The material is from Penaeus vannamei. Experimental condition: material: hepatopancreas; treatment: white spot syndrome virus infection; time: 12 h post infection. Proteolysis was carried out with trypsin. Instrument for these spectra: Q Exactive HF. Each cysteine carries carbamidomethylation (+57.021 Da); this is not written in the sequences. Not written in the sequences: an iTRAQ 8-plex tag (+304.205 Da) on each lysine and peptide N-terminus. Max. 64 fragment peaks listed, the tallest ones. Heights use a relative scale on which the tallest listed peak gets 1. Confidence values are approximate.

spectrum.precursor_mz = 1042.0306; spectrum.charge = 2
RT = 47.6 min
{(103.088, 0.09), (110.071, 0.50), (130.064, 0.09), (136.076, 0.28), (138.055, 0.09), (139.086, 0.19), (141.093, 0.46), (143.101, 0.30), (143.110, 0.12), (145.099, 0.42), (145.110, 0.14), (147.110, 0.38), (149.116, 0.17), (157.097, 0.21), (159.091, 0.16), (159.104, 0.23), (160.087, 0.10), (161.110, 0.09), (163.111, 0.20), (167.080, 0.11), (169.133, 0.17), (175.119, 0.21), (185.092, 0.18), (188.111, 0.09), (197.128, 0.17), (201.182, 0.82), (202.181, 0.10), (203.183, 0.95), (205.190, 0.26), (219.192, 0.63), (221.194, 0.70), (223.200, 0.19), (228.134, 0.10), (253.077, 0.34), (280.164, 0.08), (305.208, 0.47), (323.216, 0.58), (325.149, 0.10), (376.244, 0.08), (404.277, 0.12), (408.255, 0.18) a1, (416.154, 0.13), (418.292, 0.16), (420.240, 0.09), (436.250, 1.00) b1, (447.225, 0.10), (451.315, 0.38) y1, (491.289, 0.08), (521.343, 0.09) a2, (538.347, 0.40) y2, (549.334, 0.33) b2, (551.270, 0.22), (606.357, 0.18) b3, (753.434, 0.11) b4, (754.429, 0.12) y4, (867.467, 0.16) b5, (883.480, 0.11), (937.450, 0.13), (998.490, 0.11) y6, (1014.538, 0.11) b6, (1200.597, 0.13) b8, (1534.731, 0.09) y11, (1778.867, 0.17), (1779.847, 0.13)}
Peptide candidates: {"MIGFNFADETDSK": "confident, 99%"}
Mods: only the fixed ones
Error: -4.2 ppm
Share of listed intensity explained: 22%
Taxon: Penaeus vannamei
Order taken from the database: T10-D11